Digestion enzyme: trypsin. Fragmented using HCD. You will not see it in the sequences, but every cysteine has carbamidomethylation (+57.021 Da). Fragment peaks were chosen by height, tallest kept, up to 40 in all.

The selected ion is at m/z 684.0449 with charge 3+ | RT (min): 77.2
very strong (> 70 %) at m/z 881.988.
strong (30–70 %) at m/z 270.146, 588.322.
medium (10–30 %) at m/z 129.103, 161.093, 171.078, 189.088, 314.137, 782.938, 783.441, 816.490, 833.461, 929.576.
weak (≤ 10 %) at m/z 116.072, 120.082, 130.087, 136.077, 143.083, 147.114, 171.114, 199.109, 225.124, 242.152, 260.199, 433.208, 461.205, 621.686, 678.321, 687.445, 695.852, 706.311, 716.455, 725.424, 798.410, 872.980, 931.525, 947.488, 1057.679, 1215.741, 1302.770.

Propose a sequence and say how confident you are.
STVPTDFSSAKIEVSQLLK
Match confidence: 99%

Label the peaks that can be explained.
147.114 = y1, 260.199 = y2, 687.445 = y6, 816.490 = y7, 929.576 = y8, 1057.679 = y9, 1215.741 = y11, 1302.770 = y12, 725.424 = y13++, 782.938 = y14++, 833.461 = y15++, 881.988 = y16++, 931.525 = y17++, 189.088 = b2, 129.103 = y1-H2O, 130.087 = y1-NH3, 872.980 = y16-H2O++, 171.078 = b2-H2O, 270.146 = b3-H2O, 161.093 = a2, 171.114 = PT-CO internal, 199.109 = PT internal, 242.152 = QL internal, 314.137 = PTD internal, 461.205 = PTDF internal, 120.082 = immonium F, 783.441 = y14++ isotope

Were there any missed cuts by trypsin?
1 missed, following K11.

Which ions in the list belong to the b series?
b2.

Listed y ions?
y1, y2, y6, y7, y8, y9, y11, y12, y13, y14, y15, y16 and y17.